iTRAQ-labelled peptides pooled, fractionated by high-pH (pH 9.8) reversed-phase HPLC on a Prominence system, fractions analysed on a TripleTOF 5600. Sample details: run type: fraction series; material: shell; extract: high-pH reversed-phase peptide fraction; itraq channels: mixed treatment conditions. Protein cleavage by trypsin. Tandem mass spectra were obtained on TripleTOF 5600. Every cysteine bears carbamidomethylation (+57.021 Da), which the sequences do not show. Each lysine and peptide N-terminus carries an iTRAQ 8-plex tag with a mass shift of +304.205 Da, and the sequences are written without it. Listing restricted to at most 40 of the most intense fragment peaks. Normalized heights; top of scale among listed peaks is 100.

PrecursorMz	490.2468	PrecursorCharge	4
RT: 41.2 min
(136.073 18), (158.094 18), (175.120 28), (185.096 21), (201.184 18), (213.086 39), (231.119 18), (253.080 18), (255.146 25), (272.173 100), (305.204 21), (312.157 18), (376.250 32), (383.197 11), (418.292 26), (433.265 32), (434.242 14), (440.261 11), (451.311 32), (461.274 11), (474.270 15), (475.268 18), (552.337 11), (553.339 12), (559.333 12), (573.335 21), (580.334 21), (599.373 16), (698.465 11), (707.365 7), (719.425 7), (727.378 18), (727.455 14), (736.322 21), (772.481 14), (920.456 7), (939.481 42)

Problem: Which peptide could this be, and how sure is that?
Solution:
#1 QFFPDVAIGYEDPR (very high, 99%)

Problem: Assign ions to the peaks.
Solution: y2 = 272.173, b5 = 939.481, internal PD = 213.086, b1 = 433.265, y1 = 175.120, y2-NH3 = 255.146, b2 = 580.334, y6 = 736.322, y3-H2O++ = 185.096, y1-NH3 = 158.094, internal PDV = 312.157, Imm-Y = 136.073, a2 = 552.337, y8 = 920.456

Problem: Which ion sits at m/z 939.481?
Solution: m/z 939.481 is due to b5, that is, the first 5 residues (QFFPD), charge 1+.

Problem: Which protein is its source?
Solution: spermidine synthase (Ahy_B05g078290, A0A444Z6Q9), residues 181 to 194; the same sequence is also encoded elsewhere (other genes: 1).